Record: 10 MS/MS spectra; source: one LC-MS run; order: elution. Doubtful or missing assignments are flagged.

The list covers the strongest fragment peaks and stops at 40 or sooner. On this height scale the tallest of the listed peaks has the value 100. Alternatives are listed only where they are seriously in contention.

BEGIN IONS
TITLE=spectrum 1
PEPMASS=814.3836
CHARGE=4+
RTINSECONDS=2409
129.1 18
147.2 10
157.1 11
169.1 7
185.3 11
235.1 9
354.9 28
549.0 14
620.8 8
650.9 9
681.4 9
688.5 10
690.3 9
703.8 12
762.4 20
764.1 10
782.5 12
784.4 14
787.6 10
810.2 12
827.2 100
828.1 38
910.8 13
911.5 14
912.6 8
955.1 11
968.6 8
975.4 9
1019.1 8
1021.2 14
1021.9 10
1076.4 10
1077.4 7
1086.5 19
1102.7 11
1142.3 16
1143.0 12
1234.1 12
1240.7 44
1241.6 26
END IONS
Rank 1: AIM(ox)SEAGVPVIEGYHGDDQSDQ(deam)HLKEQAGR - 0.30; else AIM(ox)SEAGVPVIEGYHGDDQ(deam)SDQHLKEQAGR - 0.25; else AIM(ox)SEAGVPVIEGYHGDDQSDQHLKEQAGR selected as M+1 - 0.15; else AIM(ox)SEAGVPVIEGYHGDDQSDQHLKEQ(deam)AGR - 0.05; else none of these - 0.25
Peak labels (top candidate):
ion	m/z
a2 or y1-H2O	157.1
b2	185.3
y18^3+	681.4
y6	688.5
y7-NH3	784.4
prec-H2O^4+	810.2
y22^3+	827.2
y16^2+	911.5
y27^3+	975.4
y20^2+	1142.3
y22^2+	1240.7

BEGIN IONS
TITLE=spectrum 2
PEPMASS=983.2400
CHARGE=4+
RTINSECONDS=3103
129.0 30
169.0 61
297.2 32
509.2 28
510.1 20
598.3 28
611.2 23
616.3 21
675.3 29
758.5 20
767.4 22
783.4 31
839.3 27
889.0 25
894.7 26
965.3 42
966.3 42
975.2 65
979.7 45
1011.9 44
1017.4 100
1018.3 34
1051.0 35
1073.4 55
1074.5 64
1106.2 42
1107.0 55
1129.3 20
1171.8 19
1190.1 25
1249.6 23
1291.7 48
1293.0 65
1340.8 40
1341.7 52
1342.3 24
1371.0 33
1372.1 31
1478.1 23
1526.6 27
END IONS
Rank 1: unidentified

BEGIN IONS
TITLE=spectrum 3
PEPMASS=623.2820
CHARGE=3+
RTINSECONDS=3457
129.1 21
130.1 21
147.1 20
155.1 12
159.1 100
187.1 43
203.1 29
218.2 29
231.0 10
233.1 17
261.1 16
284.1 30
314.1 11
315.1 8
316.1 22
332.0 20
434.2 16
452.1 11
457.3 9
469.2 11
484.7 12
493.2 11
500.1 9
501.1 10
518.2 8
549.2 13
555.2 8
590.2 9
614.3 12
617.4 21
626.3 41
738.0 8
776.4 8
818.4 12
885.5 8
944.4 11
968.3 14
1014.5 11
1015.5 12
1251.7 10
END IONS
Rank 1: SVEMAVPADPANLDSEAK, carrying an aluminium ion in place of three protons (+23.958 Da) at an undetermined site - 0.90
Source protein: acetyl-CoA carboxylase (LOC108715603, A0A1L8HZX3)
Peak labels:
ion	m/z
y1-H2O	129.1
y1-NH3	130.1
y1	147.1
a2	159.1
b2	187.1
y2	218.2
b3	316.1
y4	434.2
b5-H2O	500.1
b5	518.2
y5	549.2
y12^2+	626.3
y7	776.4
y9	944.4

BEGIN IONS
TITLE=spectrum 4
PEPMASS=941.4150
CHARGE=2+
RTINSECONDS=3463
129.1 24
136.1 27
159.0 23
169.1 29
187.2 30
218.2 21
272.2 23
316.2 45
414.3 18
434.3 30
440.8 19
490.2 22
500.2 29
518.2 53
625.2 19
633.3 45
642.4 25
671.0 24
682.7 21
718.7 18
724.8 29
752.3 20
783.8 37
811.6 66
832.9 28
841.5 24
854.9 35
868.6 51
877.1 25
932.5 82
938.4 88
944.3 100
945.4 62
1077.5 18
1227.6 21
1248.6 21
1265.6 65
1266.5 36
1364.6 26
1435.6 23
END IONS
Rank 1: SVEMAVPADPANLDSEAK + a calcium ion in place of two protons (+37.947 Da) (site open) - 0.40; else none of these - 0.60
Peak labels:
ion	m/z
y1-H2O	129.1
a2	159.0
b2-H2O	169.1
b2	187.2
y2	218.2
b3	316.2
y4	434.3
a5	490.2
b5-H2O	500.2
b5	518.2
y12^2+	633.3
y13^2+	682.7
y14^2+	718.7
y15^2+	783.8
prec-H2O^2+	932.5
b9	938.4
y9	944.3
y9 isotope	945.4
y12-NH3	1248.6
y12	1265.6
y12 isotope	1266.5
y13	1364.6
y14	1435.6

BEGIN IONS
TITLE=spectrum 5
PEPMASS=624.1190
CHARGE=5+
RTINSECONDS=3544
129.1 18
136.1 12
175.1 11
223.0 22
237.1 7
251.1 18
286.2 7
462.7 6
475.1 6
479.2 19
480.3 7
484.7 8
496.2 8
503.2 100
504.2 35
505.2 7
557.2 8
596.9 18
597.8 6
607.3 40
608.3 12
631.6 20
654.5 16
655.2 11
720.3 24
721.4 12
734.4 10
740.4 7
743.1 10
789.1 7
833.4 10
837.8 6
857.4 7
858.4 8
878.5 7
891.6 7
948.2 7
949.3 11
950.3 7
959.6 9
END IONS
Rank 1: HIEVQILGDKYGNVVHLYERDC(diox)SIQR - 0.25; else none of these - 0.75
Peak labels:
ion	m/z
Y immonium	136.1
y1	175.1
a2	223.0
b2	251.1
b4	479.2
b4 isotope	480.3
y4	503.2
y4 isotope	504.2
b5	607.3
b5 isotope	608.3
b6	720.3
b6 isotope	721.4
b13^2+	734.4
y18^3+	743.1
b7 or b15^2+	833.4

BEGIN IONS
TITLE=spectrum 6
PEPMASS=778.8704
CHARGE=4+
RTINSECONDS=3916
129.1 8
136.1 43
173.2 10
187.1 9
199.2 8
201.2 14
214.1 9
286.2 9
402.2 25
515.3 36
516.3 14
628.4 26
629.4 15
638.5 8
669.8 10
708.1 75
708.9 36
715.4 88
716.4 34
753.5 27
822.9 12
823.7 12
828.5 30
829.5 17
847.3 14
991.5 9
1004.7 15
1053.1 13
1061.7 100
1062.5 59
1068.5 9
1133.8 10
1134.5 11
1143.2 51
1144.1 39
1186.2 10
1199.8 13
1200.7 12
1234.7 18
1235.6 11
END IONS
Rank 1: unassigned

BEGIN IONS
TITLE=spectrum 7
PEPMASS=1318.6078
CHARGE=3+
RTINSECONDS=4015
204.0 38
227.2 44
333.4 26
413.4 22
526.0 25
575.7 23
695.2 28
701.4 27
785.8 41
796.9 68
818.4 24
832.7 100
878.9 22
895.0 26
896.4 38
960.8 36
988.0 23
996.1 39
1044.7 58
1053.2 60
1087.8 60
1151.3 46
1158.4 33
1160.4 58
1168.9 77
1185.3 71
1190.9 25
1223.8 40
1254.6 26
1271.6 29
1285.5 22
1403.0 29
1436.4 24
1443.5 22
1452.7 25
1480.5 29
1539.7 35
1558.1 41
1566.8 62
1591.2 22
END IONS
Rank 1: LLVSMC(triox)QGNRDENQNVNAQQAEQDAQRLYQAGEGK - 0.35; else none of these - 0.65
Peak labels:
ion	m/z
y2	204.0
b2	227.2
b4	413.4
b10^2+ or y10^2+	575.7
b6	695.2
y14^2+	796.9
y15^2+	832.7
y16^2+	896.4
y17^2+	960.8
y18^2+	996.1
y28^3+	1044.7
y19^2+	1053.2
y22^2+	1223.8
y23-H2O^2+	1271.6
b25^2+ or y25^2+	1403.0
y26^2+ or a13	1480.5

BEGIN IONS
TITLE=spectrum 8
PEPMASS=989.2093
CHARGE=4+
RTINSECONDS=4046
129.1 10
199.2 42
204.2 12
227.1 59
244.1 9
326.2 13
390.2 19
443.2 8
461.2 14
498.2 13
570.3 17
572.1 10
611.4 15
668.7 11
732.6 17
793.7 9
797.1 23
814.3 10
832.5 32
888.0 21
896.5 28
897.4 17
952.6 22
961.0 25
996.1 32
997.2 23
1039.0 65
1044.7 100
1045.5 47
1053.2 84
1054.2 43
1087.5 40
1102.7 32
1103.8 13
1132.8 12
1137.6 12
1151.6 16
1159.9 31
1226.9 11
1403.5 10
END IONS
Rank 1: LLISMCQGNRDESQNVNMQQAEQDAQRLYQ(deam)AGEGK - 0.15; else LLISMCQGNRDESQNVNMQ(deam)QAEQDAQRLYQAGEGK - 0.15; else LLISMCQGNRDESQNVNMQQAEQDAQ(deam)RLYQAGEGK - 0.10; else LLISMCQGNRDESQNVN(deam)MQQAEQDAQRLYQAGEGK - 0.10; else none of these - 0.50
The site of the modification is ambiguous.
Peak labels (top candidate):
ion	m/z
y1-H2O	129.1
a2	199.2
y2	204.2
b2	227.1
y4	390.2
y5-H2O	443.2
y5	461.2
y6-H2O	572.1
y11^2+	611.4
y12^2+	668.7
y21^3+	793.7
y17^2+	961.0
y20^2+ or y30^3+	1132.8

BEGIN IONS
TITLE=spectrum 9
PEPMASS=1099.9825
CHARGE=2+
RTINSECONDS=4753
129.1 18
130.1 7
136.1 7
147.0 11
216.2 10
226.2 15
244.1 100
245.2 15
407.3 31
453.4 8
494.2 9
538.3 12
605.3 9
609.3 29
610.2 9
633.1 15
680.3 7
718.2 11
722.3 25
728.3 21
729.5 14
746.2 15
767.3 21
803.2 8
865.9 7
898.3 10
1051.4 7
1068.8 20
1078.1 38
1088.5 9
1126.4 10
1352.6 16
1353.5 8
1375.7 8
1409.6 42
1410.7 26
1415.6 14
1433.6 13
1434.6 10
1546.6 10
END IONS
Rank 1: unidentified

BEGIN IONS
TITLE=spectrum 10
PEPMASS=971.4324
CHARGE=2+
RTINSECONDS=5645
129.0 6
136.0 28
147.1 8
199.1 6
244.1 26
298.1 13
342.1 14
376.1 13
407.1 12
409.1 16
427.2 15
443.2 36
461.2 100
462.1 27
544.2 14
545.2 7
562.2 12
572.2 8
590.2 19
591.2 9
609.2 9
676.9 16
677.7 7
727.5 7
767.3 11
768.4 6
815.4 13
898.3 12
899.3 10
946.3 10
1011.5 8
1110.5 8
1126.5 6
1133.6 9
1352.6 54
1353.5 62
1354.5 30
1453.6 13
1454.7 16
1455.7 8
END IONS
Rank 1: YD(-h2o)DITPEDIMSAAMYPK - 0.45; else YDD(-h2o)ITPEDIMSAAMYPK - 0.40
The site of the modification is ambiguous.
Peak labels (top candidate):
ion	m/z
y1-H2O	129.0
y1	147.1
y2	244.1
b3	376.1
y3	407.1
a4	461.2
a5	562.2
b5-H2O	572.2
b5	590.2
b5 isotope	591.2
y5	609.2
y12^2+	676.9
y13^2+	727.5
y7	767.3
y7 isotope	768.4
y8	898.3
y9	1011.5
y10	1126.5
y12	1352.6
y13	1453.6

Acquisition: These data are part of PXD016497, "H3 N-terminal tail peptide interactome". Material from Xenopus laevis was analysed. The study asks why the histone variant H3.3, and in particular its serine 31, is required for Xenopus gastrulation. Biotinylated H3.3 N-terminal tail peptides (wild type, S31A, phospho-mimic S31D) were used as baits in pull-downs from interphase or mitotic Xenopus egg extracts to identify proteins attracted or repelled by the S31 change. The sample: material: egg extract; extract: biotinylated H3.3 N-terminal tail peptide pull-down, streptavidin beads. The proteins were cleaved with trypsin. These are HCD spectra acquired on Orbitrap Fusion. Low-resolution MS/MS; allow 0.5 m/z on fragment masses.